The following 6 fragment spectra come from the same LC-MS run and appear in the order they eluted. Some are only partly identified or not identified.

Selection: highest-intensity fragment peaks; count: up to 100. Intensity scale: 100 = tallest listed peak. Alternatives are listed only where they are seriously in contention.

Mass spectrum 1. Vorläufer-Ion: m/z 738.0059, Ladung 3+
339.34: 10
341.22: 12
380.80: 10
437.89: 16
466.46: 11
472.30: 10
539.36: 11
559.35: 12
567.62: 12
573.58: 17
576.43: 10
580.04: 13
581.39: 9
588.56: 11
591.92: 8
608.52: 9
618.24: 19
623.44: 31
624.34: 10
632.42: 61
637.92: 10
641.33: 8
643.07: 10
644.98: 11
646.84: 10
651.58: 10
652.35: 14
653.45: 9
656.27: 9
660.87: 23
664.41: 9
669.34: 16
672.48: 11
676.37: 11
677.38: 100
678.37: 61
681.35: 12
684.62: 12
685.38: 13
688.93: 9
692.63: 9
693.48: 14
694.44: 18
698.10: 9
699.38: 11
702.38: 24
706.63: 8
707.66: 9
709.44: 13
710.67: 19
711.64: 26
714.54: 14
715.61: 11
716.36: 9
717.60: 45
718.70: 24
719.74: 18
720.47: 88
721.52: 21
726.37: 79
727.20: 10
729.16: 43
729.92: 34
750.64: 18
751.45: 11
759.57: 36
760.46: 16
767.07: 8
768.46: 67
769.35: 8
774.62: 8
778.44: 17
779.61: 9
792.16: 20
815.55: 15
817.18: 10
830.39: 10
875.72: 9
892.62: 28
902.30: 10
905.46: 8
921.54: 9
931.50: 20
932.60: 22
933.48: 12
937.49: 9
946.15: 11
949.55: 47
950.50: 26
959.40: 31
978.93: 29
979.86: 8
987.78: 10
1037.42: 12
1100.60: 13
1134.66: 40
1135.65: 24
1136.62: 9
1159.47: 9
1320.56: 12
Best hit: THN[Deamidated]GGPQVDEGGLGNTPSGNFR
How sure: 85%
Next best: THNGGPQ[Deamidated]VDEGGLGNTPSGNFR (prob. 15%)
These differ only in where the modification sits.
Modified residues: deamidation on N3; Matched intensity: 31%; Stretches of unproven order: T1-H2, N3-Q7, V8-L13, S18-N20, F21-R22
Peak labels (first sequence):
623.44  b13-H2O²⁺
632.42  b13²⁺
660.87  b14²⁺
676.37  b7-NH3
677.38  y6
693.48  b7
717.60  b15²⁺
759.57  b16-H2O²⁺
768.46  b16²⁺
778.44  y7
779.61  y7+i
817.18  b17²⁺
892.62  y8 or y18-H2O²⁺
931.50  y9-H2O
946.15  b20²⁺
949.55  y9
950.50  y9+i
987.78  y20²⁺
1320.56  b14

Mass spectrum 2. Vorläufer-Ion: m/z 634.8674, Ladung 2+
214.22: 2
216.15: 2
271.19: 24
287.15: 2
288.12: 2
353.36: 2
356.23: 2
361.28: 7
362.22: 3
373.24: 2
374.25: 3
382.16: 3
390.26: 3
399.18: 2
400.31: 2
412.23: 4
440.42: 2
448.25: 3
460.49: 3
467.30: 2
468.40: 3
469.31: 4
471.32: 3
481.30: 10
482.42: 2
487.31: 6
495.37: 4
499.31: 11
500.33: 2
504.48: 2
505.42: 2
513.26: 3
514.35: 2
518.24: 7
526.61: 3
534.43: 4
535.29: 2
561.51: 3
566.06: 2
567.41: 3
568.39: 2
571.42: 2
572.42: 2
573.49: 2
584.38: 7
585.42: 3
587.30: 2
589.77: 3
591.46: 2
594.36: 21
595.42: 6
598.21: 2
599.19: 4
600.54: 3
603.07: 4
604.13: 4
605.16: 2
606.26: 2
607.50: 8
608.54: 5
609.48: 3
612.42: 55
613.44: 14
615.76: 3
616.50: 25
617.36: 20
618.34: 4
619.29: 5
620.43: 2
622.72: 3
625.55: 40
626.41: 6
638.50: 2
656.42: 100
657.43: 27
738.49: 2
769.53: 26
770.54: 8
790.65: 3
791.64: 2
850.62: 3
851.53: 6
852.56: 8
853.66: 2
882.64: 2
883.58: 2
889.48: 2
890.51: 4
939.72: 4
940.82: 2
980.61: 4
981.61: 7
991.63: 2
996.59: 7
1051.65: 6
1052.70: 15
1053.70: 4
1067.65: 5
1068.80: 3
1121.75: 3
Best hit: VTAGGLIPPSEVK isolated at M+1
How sure: 99%
Modified residues: none; Matched intensity: 50%; Stretches of unproven order: V1-T2, P8-V12
Peak labels:
481.30  b6-H2O
482.42  b6-H2O+i
499.31  b6
500.33  b6+i
594.36  b7-H2O
595.42  b7-H2O+i
612.42  b7
613.44  b7+i
625.55  precursor-H2O²⁺
656.42  y6
657.43  y6+i
769.53  y7
770.54  y7+i
882.64  y8
996.59  y10
1067.65  y11
1068.80  y11+i
1121.75  b12

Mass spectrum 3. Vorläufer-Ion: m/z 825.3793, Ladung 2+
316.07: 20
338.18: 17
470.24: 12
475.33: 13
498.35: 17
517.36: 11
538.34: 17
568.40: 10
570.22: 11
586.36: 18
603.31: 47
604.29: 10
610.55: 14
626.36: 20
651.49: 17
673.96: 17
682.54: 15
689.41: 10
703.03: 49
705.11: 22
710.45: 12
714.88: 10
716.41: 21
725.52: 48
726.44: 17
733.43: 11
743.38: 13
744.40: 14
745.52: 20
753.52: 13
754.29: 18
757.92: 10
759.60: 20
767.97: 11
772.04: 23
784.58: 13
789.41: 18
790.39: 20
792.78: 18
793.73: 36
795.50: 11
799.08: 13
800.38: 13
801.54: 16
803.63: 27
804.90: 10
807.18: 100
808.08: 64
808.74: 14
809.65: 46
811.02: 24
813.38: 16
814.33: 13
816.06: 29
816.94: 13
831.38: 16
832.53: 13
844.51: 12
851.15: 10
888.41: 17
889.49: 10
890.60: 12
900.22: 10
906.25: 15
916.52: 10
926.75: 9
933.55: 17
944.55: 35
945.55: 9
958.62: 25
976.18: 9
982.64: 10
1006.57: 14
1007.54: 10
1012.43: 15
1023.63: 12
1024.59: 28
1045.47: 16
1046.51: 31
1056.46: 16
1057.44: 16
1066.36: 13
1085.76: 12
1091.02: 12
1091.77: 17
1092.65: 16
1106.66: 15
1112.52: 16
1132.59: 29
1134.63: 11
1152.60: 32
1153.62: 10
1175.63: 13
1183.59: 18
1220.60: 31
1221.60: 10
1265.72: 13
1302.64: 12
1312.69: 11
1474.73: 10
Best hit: DEALEM[Oxidation]LDIQQGDR isolated at M+1
How sure: 99%
Modified residues: oxidation on M6; Matched intensity: 20%; Stretches of unproven order: D1-E2, E5-M6, G12-D13
Peak labels:
316.07  b3
475.33  y4
603.31  y5
604.29  y5+i
703.03  y12²⁺
716.41  y6
800.38  b7-H2O
813.38  y7-H2O
816.06  precursor-H2O²⁺
831.38  y7
944.55  y8
945.55  y8+i
1046.51  b9
1220.60  y10
1221.60  y10+i
1302.64  b11
1474.73  b13

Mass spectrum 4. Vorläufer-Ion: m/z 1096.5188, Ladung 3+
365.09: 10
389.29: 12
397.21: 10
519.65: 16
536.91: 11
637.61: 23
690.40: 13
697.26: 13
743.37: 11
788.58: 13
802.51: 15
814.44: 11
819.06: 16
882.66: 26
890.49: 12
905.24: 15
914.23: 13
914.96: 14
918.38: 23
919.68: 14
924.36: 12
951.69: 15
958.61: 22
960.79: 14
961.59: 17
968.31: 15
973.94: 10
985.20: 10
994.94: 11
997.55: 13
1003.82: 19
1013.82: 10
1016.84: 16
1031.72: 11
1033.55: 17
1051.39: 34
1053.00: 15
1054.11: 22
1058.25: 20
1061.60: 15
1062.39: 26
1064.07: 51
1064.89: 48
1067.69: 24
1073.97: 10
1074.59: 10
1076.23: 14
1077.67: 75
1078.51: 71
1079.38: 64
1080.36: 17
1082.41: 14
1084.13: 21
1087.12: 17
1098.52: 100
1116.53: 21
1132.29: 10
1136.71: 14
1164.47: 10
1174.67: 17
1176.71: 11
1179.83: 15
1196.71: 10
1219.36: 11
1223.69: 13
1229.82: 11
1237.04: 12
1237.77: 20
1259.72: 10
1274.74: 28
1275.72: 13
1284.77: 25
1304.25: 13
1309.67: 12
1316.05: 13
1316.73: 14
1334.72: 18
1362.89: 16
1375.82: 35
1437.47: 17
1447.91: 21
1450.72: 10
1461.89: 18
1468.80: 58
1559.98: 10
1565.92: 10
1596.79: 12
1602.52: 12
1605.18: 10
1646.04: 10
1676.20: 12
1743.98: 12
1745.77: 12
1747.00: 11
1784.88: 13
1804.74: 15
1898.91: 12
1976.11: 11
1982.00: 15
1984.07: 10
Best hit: TFTFTDTPPGTGDYVYAFGGETIETVSVSAR isolated at M+1
How sure: 50%
Next best: another sequence or form (prob. 50%)
Peak labels:
814.44  b7
882.66  b16²⁺
961.59  y9
1062.39  y10
1174.67  y11-NH3
1223.69  b12
1237.04  y24²⁺
1284.77  b24²⁺
1375.82  b26-H2O²⁺
1468.80  b28-H2O²⁺
1982.00  b18

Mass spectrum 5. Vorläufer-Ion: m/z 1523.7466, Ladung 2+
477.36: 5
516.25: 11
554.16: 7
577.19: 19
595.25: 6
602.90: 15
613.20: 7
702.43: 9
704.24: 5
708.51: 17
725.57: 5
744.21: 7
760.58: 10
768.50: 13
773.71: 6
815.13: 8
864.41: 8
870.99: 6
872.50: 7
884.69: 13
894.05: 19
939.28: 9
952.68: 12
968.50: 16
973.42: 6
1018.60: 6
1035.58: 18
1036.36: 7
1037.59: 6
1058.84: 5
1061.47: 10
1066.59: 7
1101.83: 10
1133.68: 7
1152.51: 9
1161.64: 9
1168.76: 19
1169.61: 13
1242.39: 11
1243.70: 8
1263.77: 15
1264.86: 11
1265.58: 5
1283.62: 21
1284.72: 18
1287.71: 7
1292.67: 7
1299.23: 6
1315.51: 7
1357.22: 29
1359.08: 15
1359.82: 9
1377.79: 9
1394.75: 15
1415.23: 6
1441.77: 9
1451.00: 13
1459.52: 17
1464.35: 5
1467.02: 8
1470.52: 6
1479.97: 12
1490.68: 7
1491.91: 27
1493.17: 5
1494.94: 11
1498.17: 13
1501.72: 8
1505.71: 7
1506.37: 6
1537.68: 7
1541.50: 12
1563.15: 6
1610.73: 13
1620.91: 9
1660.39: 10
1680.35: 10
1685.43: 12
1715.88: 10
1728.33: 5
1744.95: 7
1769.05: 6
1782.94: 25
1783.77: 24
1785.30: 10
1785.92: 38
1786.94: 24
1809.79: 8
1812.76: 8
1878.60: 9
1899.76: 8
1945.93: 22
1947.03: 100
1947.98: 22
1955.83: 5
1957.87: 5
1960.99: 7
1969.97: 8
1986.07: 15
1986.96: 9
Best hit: LPAFSIDASASSISQSTVDTEETFTVSVR isolated at M+1
How sure: 85%
Next best: another sequence or form (prob. 15%)
Modified residues: none; Matched intensity: 19%; Stretches of unproven order: P2-S5, I6-S11, S12-I13, S14-V18, T20-T23, F24-R29
Peak labels:
516.25  b5
708.51  y6
1168.76  y10
1169.61  y10+i
1243.70  b13-NH3
1283.62  y11
1284.72  y11+i
1467.02  y28²⁺
1744.95  b18-H2O
1769.05  y16-NH3
1785.92  y16
1786.94  y16+i
1960.99  b20-H2O
1986.07  y18
1986.96  y18+i

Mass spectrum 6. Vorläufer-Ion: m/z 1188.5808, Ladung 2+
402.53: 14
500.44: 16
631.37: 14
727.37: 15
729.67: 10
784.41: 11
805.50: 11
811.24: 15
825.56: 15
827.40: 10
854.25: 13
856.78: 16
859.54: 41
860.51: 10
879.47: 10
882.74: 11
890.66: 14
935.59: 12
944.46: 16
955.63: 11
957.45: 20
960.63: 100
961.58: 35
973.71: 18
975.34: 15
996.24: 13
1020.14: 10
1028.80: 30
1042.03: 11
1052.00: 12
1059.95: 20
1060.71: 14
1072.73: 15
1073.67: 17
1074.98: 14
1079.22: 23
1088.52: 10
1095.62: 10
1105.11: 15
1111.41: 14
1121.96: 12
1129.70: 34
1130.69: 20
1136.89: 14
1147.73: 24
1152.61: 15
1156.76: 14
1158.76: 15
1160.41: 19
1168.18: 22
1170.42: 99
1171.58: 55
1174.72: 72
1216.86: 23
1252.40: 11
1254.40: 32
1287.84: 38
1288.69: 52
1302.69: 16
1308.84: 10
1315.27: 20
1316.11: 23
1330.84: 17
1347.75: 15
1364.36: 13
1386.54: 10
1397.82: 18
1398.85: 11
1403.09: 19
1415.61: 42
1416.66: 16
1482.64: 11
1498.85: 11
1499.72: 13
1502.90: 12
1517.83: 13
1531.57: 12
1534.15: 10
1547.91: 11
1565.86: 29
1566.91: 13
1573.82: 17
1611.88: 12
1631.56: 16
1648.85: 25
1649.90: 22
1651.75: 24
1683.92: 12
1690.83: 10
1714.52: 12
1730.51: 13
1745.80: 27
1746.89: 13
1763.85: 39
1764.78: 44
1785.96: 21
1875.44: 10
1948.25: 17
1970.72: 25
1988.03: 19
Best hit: IAQDAIDDM[Oxidation]VLDVTLDDDLLR isolated at M+1
How sure: 90%
Modified residues: oxidation on M9; Matched intensity: 30%; Stretches of unproven order: I1-I6, D8-V10, D12-V13, L15-D16, D17-R21
Peak labels:
631.37  y5
727.37  b7
859.54  y7
860.51  y7+i
882.74  y15²⁺
960.63  y8
961.58  y8+i
1088.52  b10
1174.72  y10
1287.84  y11
1397.82  b13-H2O
1398.85  b13-H2O+i
1415.61  b13
1416.66  b13+i
1498.85  b14-H2O
1499.72  b14-NH3
1611.88  b15-H2O
1648.85  y14
1649.90  y14+i
1763.85  y15
1764.78  y15+i

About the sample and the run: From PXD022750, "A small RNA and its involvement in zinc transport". Species of origin: Haloferax volcanii. The study characterises the small RNA s479 of the halophilic archaeon Haloferax volcanii by comparing a s479 deletion strain with the wild type. Triplicate cultures of each strain were split into cytosolic and membrane fractions, and each fraction was analysed by label-free GeLC-MS/MS to find proteins under s479 control. Cells lysed by sonication; cytosolic and membrane fractions separated by ultracentrifugation; 20 µg protein by 1D SDS-PAGE, 10 gel slices, in-gel trypsin digestion; C18 nano-LC (EASY-nLC II), 86 min gradient, LTQ Orbitrap Velos Pro, label-free. Conditions of this sample: strain: H66; genotype: wild type; material: cells; extract: cytosolic fraction; medium: Hv-Ca medium with uracil; time: exponential phase (OD650 0.6-0.74). The proteins were cleaved with trypsin. These are CID spectra acquired on LTQ Orbitrap Velos. Fragment tolerance: 0.5 m/z.